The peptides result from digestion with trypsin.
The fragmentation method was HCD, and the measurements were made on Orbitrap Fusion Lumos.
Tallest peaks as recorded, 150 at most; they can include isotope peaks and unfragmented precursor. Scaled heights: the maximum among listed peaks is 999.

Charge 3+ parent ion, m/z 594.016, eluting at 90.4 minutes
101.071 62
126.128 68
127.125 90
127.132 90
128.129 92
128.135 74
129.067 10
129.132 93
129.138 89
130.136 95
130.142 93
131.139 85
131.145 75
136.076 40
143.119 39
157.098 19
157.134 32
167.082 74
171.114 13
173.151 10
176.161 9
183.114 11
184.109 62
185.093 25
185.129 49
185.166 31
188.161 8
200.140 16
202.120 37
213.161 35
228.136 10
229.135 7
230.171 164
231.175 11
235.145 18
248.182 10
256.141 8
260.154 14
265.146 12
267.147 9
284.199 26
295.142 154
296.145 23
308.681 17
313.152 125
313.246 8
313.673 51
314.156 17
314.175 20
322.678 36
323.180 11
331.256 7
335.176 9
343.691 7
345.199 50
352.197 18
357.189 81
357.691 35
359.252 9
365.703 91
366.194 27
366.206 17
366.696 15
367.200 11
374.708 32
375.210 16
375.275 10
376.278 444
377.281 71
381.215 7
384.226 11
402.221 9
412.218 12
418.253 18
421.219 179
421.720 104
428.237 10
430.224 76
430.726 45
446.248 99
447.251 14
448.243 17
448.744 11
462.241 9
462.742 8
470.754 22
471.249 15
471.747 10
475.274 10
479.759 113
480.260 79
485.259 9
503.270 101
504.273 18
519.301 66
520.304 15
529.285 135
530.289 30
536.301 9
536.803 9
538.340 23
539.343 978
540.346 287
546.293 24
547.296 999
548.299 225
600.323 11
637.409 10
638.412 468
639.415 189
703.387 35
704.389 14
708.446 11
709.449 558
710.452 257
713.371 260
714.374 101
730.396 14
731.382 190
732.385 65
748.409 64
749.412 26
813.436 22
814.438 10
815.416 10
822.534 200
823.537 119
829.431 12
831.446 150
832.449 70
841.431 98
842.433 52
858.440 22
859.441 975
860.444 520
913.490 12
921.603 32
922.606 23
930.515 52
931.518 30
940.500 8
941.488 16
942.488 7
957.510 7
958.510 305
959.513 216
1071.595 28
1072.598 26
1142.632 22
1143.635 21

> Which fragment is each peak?
y1+ +K[TMT6plex] = 376.278; y2+ +Y = 539.343; y3+ +V = 638.412; y4+ +A = 709.449; y5+ +L = 822.534; y6+ +V = 921.603; b1+ +[TMT6plex]-D = 345.199; b2+ +T = 446.248; b3+ +T = 547.296; b5+ +PS = 731.382; b6+ +Q = 859.441; b7+ +V = 958.510; b8+ +L = 1071.595; b9+ +A = 1142.632; y1-NH3+ = 359.252; b2-H2O+ = 428.237; b3-H2O+ = 529.285; b5-H2O+ = 713.371; b6-H2O+ = 841.431; b7-H2O+ = 940.500; b7-NH3+ = 941.488; a2+ = 418.253; a3+ = 519.301; a5+ = 703.387; a6+ = 831.446; a7+ = 930.515; int AV-CO = 143.119; int PS-CO = 157.098; int LA-CO = 157.134; int PS-H2O = 167.082; int AV = 171.114; int PS = 185.093; int LA = 185.129; int VL-CO = 185.166; int QV-CO = 200.140; int VL = 213.161; int QV = 228.136; int VLA = 284.199; int PSQ-H2O = 295.142; int PSQ = 313.152; imm Q = 101.071; imm Y = 136.076; cleaved tag = 230.171; tag reporter = 126.128; tag reporter = 127.125; tag reporter = 127.132; tag reporter = 128.129; tag reporter = 128.135; tag reporter = 129.132; tag reporter = 129.138; tag reporter = 130.136; tag reporter = 130.142; tag reporter = 131.139; tag reporter = 131.145; cleaved tag isotope = 231.175; int PSQ-H2O isotope = 296.145; int PSQ isotope = 314.156; y1+ isotope = 377.281; b2+ isotope = 447.251; a3+ isotope = 520.304; b3-H2O+ isotope = 530.289; y2+ isotope = 540.346; b3+ isotope = 548.299; y3+ isotope = 639.415; a5+ isotope = 704.389; y4+ isotope = 710.452; b5-H2O+ isotope = 714.374; b5+ isotope = 732.385; y5+ isotope = 823.537; a6+ isotope = 832.449; b6-H2O+ isotope = 842.433; b6+ isotope = 860.444; y6+ isotope = 922.606; a7+ isotope = 931.518; b7-NH3+ isotope = 942.488; b7+ isotope = 959.513; b8+ isotope = 1072.598; b9+ isotope = 1143.635

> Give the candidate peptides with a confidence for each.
{"[TMT6plex]-DTTPSQVLAVYK[TMT6plex]": "99%"}

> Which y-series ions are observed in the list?
y1, y2, y3, y4, y5 and y6.

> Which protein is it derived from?
Pyruvate:ferredoxin oxidoreductase (Dhaf_0054, B8FY18), residues 367 to 378.

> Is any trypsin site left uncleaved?
No site was missed.

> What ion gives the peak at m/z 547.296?
mz=547.296; ion=b3+; description=the first 3 residues (DTT), charge 1+